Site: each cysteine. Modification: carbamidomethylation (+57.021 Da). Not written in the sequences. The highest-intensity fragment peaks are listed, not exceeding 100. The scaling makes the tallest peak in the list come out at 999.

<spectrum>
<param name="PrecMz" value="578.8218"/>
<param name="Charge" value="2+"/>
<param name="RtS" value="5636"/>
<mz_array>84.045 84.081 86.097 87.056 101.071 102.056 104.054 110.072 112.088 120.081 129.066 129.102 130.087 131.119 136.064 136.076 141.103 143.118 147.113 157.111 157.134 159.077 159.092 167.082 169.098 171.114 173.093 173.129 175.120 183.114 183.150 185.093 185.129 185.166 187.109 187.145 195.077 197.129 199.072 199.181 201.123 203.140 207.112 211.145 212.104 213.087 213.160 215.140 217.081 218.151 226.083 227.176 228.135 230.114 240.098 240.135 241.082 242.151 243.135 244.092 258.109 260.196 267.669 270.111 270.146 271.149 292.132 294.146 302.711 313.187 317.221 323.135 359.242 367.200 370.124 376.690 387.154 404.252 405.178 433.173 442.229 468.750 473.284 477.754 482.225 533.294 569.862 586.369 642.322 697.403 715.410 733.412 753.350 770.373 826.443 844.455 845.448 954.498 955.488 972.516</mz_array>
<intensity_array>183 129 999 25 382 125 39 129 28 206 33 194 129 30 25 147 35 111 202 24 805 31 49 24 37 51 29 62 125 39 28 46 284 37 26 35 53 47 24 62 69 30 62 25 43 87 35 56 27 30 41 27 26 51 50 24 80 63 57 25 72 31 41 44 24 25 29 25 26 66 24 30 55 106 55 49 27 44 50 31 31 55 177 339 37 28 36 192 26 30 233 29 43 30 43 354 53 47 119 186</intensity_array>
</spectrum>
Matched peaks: y2+ +LA at 203.140, y3+ +R at 359.242, y4+ +N at 473.284, y5+ +L at 586.369, y6+ +E at 715.410, y7+ +E at 844.455, y8+ +Q at 972.516, b2+ +AL at 185.129, b3+ +Q at 313.187, b4+ +E at 442.229, b8+ at 954.498, b8++ at 477.754, y6-H2O+ at 697.403, y7-H2O+ at 826.443, y8-NH3+ at 955.488, b8-H2O++ at 468.750, a2+ at 157.134, EL-CO internal at 215.140, LN internal at 228.135, QE-CO internal at 230.114, QE-H2O internal at 240.098, LQ internal at 242.151, EL internal at 243.135, QE internal at 258.109, QEE internal at 387.154, immonium E-H2O at 84.045, immonium L/I at 86.097, immonium N at 87.056, immonium Q at 101.071, immonium E at 102.056, immonium R-NH3 at 112.088
Peptide matches:
* ALQEELNRLA | firm
Elemental formula: C49H85N15O17; Calculated mass: 1155.6248 Da; Share of listed intensity explained: 58%; Backbone bonds with an ion: 7 of 9; Protein match: ATP synthase-coupling factor 6, mitochondrial (atp-4, O16517); Location: 50-59; Species: Caenorhabditis elegans; Observed mass: 1155.629 Da; Cleavage: one end was not made by the enzyme; Order not shown by the fragments: A1-L2, L9-A10

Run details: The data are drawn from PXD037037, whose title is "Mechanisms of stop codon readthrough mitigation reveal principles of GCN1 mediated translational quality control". The study's record names Caenorhabditis elegans and Homo sapiens. Digestion of the proteins employed trypsin. Measured on Q Exactive HF (HCD).